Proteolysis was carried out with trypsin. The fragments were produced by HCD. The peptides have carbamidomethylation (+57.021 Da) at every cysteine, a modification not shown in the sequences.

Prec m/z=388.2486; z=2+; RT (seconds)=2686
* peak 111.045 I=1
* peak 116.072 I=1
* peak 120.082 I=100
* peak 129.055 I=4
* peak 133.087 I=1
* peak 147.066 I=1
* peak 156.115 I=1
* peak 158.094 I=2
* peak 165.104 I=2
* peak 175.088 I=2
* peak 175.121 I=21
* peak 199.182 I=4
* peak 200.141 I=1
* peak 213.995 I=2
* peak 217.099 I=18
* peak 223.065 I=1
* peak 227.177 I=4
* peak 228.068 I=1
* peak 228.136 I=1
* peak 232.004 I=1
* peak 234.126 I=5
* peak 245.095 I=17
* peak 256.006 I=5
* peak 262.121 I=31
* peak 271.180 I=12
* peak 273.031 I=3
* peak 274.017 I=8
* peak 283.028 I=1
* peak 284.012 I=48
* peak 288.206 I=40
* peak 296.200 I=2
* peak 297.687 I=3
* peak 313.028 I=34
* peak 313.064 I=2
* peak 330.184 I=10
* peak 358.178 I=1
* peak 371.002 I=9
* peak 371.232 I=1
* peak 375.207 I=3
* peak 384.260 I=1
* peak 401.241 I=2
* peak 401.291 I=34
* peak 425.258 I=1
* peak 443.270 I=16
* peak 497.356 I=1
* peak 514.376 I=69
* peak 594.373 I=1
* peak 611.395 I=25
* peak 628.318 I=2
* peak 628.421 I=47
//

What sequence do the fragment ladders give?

The precursor is at m/z 388.2486, its charge is 2+, and its neutral mass is 774.483 Da.

The y ions, taken from the C-terminus, build up from water plus a proton (19.018):
y1 175.121: +156.103 = R
y2 288.206: +113.085 = L/I
y3 401.291: +113.085 = L/I
y4 514.376: +113.085 = L/I
y5 628.421: +114.045 = N
Intact peptide (MH+) less the final y ion: 147.07 = F

b series, N-terminal end first, starting from the mass of a proton (1.007):
b2 262.121: +261.114 = a gap (could be F + N, in either order)
b3 375.207: +113.086 = L/I
What remains between the final b ion and the whole peptide (MH+, less water)? 382.27 = an unread stretch

The assignment is FNLILR, and calculation gives its mass as 774.475 Da. The masses do not tell L from I, so that choice is not read from the ladders.

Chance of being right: 95%
Assignments: 120.082: immonium F | 158.094: y(1)-17 | 175.121: y(1) | 199.182: LI-28 internal | 200.141: NL-28 internal | 227.177: LI internal | 228.136: NL internal | 234.126: a(2) | 245.095: b(2)-17 | 262.121: b(2) | 271.180: y(2)-17 | 288.206: y(2) | 358.178: b(3)-17 | 375.207: b(3) | 384.260: y(3)-17 | 401.291: y(3) | 514.376: y(4) | 611.395: y(5)-17 | 628.421: y(5)